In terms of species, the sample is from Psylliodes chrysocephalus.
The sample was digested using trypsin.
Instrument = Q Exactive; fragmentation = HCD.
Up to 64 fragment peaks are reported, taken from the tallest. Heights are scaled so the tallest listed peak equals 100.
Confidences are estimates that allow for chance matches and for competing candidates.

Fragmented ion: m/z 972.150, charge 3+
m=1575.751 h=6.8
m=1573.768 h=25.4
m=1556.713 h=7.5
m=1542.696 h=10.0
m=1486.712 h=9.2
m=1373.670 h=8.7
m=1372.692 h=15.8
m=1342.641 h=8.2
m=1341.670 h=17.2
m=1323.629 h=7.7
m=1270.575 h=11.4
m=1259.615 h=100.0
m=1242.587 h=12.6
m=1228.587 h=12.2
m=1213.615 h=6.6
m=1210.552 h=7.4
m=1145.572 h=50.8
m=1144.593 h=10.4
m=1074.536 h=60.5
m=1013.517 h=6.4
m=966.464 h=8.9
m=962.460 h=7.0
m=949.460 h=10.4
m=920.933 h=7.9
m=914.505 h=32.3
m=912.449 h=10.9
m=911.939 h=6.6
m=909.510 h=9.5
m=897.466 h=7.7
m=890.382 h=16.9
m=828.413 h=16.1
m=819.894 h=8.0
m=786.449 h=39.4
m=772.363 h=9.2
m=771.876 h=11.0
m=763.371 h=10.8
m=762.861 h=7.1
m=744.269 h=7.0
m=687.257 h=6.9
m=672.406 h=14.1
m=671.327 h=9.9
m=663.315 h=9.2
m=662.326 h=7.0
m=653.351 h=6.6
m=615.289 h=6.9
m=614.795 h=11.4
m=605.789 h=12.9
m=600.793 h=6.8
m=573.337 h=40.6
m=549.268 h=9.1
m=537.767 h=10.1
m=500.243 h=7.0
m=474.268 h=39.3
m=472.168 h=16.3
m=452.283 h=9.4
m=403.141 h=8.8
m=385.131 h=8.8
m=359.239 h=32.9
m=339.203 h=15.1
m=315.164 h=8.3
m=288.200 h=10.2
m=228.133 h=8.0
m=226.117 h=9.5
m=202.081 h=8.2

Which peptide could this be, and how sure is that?
1. EGTDSSQGKPQLISNINAC(cam)QNVVDAIR 99%

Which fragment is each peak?
- 202.081: internal-SN
- 226.117: internal-PQ
- 228.133: internal-NI
- 288.200: y_2
- 315.164: internal-ISN
- 339.203: internal-PQL
- 359.239: y_3
- 385.131: b_4-H2O
- 403.141: b_4
- 452.283: internal-PQLI
- 472.168: b_5-H2O
- 474.268: y_4
- 537.767: y_9^2
- 573.337: y_5
- 605.789: b_12-H2O^2
- 614.795: b_12^2
- 662.326: b_13-H2O^2
- 671.327: b_13^2
- 672.406: y_6
- 687.257: b_7-H2O
- 744.269: b_8-H2O
- 762.861: b_15-H2O^2
- 763.371: b_15-NH3^2
- 771.876: b_15^2
- 786.449: y_7
- 819.894: b_16-NH3^2
- 828.413: b_16^2
- 890.382: b_9
- 897.466: y_8-NH3
- 911.939: b_18-H2O^2
- 912.449: b_18-NH3^2
- 914.505: y_8
- 966.464: p-NH3^3
- 1074.536: y_9
- 1145.572: y_10
- 1210.552: b_12-H2O
- 1228.587: b_12
- 1242.587: y_11-NH3
- 1259.615: y_11
- 1323.629: b_13-H2O
- 1341.670: b_13
- 1372.692: y_12
- 1573.768: y_14

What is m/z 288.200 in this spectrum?
m/z 288.200 corresponds to y_2, i.e. the last 2 residues (IR), charge 1+.

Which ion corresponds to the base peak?
That's y_11 at m/z 1259.615, in other words the last 11 residues (NACQNVVDAIR), charge 1+.

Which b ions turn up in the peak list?
b4, b9, b12, b13, b15 and b16.